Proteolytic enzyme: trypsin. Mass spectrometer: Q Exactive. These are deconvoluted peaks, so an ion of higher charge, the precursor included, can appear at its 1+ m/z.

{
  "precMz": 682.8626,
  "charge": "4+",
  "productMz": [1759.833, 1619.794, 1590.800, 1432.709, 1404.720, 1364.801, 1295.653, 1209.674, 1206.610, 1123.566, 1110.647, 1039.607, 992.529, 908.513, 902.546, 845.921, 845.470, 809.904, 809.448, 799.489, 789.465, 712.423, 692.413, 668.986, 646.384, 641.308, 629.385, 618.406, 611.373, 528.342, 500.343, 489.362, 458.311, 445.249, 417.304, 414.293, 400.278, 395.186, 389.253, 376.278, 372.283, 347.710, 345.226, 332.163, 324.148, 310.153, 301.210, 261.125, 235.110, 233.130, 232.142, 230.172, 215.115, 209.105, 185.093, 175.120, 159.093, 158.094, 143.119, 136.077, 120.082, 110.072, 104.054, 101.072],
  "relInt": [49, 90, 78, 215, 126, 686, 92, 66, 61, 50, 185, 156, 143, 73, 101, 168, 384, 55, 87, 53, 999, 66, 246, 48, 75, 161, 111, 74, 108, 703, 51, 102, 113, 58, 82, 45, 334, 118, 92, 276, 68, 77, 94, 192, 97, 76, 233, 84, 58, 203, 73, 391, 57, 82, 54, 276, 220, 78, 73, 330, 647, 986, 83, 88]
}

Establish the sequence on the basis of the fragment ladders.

The precursor ion at m/z 682.8626 carries charge 4+, so its neutral mass is 2727.421 Da.

y series, C-terminal end first, starting from the mass of water plus a proton (19.018):
y1 175.120: +156.102 = R
y2 232.142: +57.022 = G
y3 345.226: +113.084 = L/I
y4 458.311: +113.085 = L/I
y6 692.413: +234.102 = a mass that would fit A + Y, or F + S, or H + P
y7 789.465: +97.052 = P
y8 902.546: +113.081 = L/I
y9 1039.607: +137.061 = H
y10 1110.647: +71.040 = A
From the last y ion to the whole peptide (MH+): 1617.78 = a stretch of undetermined residues

Stepping through the b ions from the N-terminus, beginning from a proton (1.007):
b1 301.210: +300.203 = A with the terminal +229.16
b2 400.278: +99.068 = V
b3 528.342: +128.064 = Q
b4 629.385: +101.043 = T
b6 845.470: +216.085 = a mass that would fit D + T, or E + S
b7 992.529: +147.059 = F
b8 1123.566: +131.037 = M
b10 1295.653: +172.087 = a mass that would fit A + T
b11 1432.709: +137.056 = H

Between the cleavages of b 1432.709 and y 1110.647, by the precursor mass: 186.08 = W

Combined: [TMT6plex]-AVQT(216.085 Da)FM(172.087 Da)HWAHLP(234.102 Da)LLGR. These steps give only the mass of each gap. Read L as L or I.

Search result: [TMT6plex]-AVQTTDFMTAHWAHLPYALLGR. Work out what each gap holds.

216.085: TD, 216.075 by calculation
172.087: TA, 172.085 by calculation
234.102: YA, 234.100 by calculation
The peptide's calculated mass is 2727.416 Da.

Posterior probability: 0.99
Ions assigned: 101.072 -> imm. Q, 104.054 -> imm. M, 110.072 -> imm. H, 120.082 -> imm. F, 136.077 -> imm. Y, 158.094 -> y(1)-NH3, 159.093 -> imm. W, 175.120 -> y(1), 209.105 -> internal-AH, 215.115 -> y(2)-NH3, 230.172 -> whole tag, 232.142 -> y(2), 233.130 -> internal-PY-CO, 235.110 -> internal-YA, 261.125 -> internal-PY, 301.210 -> b(1), 310.153 -> internal-TAH, 324.148 -> internal-HW, 332.163 -> internal-PYA, 345.226 -> y(3), 372.283 -> a(2), 395.186 -> internal-AHW, 400.278 -> b(2), 445.249 -> internal-LPYA, 458.311 -> y(4), 500.343 -> a(3), 528.342 -> b(3), 611.373 -> b(4)-H2O, 629.385 -> b(4), 692.413 -> y(6), 712.423 -> b(5)-H2O, 789.465 -> y(7), 809.904 -> b(12)^2, 845.470 -> b(6), 902.546 -> y(8), 992.529 -> b(7), 1039.607 -> y(9), 1110.647 -> y(10), 1123.566 -> b(8), 1206.610 -> b(9)-H2O, 1295.653 -> b(10), 1404.720 -> a(11), 1432.709 -> b(11)